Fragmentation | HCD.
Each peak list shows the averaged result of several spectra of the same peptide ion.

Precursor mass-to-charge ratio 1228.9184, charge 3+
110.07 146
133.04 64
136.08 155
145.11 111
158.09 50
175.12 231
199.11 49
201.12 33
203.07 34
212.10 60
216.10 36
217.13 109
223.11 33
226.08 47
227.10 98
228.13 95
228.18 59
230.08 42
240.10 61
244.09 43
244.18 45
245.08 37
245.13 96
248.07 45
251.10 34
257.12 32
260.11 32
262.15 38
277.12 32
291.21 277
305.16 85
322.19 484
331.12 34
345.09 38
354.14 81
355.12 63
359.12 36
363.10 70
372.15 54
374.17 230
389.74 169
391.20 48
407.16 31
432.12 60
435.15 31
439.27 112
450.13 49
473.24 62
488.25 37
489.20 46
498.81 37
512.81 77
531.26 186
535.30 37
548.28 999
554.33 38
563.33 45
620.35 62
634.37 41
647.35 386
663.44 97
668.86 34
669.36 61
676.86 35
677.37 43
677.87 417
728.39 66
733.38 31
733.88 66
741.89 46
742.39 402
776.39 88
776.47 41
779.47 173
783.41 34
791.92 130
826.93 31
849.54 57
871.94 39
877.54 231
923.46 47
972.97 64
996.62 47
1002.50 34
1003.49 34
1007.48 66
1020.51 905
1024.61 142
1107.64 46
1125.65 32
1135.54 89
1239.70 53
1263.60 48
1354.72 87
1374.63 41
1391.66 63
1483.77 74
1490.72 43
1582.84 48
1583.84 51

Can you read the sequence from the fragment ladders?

At charge 3+, a precursor m/z of 1228.9184 gives a neutral mass of 3683.733 Da.

Take water plus a proton (19.018) as the start and read the y series from the C-terminus:
y1 175.12: +156.10 = R
y2 322.19: +147.07 = F
y4 548.28: +226.09 = possibly E + P
y5 647.35: +99.07 = V
y6 776.39: +129.04 = E
y7 923.46: +147.07 = F
y8 1020.51: +97.05 = P
y9 1135.54: +115.03 = D
y10 1263.60: +128.06 = Q
y11 1391.66: +128.06 = Q
y12 1490.72: +99.06 = V
From the last y ion to the intact peptide (MH+): 2194.02 = residues not identified by this step

Reading the b ions from the N-terminus, with a proton (1.007) as the start:
b1 244.18: +243.17 = V with the terminal +144.10
b3 663.44: +419.26 = possibly F + K(+144.10)
b5 877.54: +214.10 = possibly D + V
b6 1024.61: +147.07 = F
b7 1125.65: +101.04 = T
b8 1239.70: +114.05 = N
b9 1354.72: +115.02 = D
b10 1483.77: +129.05 = E
b11 1582.84: +99.07 = V

Across the two ladders, b 1582.84 to the complement of y 1490.72: 612.19 = residues not identified by this step

Result: (itraq4)-V[gap 419.26][gap 214.10]FTNDEV[gap 612.19]VQQDPFEV[gap 226.09]FR, incomplete where a mass is shown.

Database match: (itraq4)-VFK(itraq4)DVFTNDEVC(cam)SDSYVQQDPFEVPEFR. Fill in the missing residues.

419.26: FK(itraq4), 419.265 by calculation
214.10: DV, 214.095 by calculation
612.19: C(cam)SDSY, 612.185 by calculation
226.09: PE, 226.095 by calculation
The whole peptide comes to 3683.733 Da, against 3683.733 measured.

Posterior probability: 0.99
Fragment matches: 133.04 imm. C(cam), 136.08 imm. Y, 145.11 intact tag, 158.09 y(1)-NH3+, 175.12 y(1)+, 199.11 int(PE-CO), 203.07 int(SD), 216.10 int(TN), 217.13 int(PF-CO), 223.11 int(SY-CO), 227.10 int(PE), 228.13 int(VQ), 230.08 int(ND), 244.09 int(QD), 244.18 b(1)+, 245.08 int(DE), 245.13 int(PF), 248.07 int(C(cam)S), 251.10 int(SY), 257.12 int(QQ), 260.11 int(VC(cam)), 277.12 int(FE), 305.16 y(2)-NH3+, 322.19 y(2)+, 331.12 int(TND), 345.09 int(C(cam)SD-H2O), 359.12 int(NDE), 363.10 int(C(cam)SD), 372.15 int(QQD), 374.17 int(PFE), 389.74 b(4)++, 391.20 int(YVQ), 439.27 b(5)++, 450.13 int(C(cam)SDS), 473.24 int(PFEV), 489.20 int(DPFE), 512.81 b(6)++, 531.26 y(4)-NH3+, 535.30 int(FK(itraq4)D), 548.28 y(4)+, 554.33 b(7)-H2O++, 563.33 b(7)++, 620.35 b(8)++, 634.37 int(FK(itraq4)DV), 647.35 y(5)+, 663.44 b(3)+, 668.86 b(9)-H2O++, 669.36 b(9)-NH3++, 677.87 b(9)++, 733.38 b(10)-H2O++, 733.88 b(10)-NH3++, 742.39 b(10)++, 776.39 y(6)+, 783.41 b(11)-NH3++, 791.92 b(11)++, 849.54 a(5)+, 871.94 b(12)++, 877.54 b(5)+, 923.46 y(7)+, 972.97 b(14)++, 996.62 a(6)+, 1002.50 y(8)-H2O+, 1003.49 y(8)-NH3+, 1007.48 b(15)-H2O++, 1020.51 y(8)+, 1024.61 b(6)+, 1107.64 b(7)-H2O+, 1125.65 b(7)+, 1135.54 y(9)+, 1239.70 b(8)+, 1263.60 y(10)+, 1354.72 b(9)+, 1374.63 y(11)-NH3+, 1391.66 y(11)+, 1483.77 b(10)+, 1490.72 y(12)+, 1582.84 b(11)+, 1583.84 b(11)+ M+1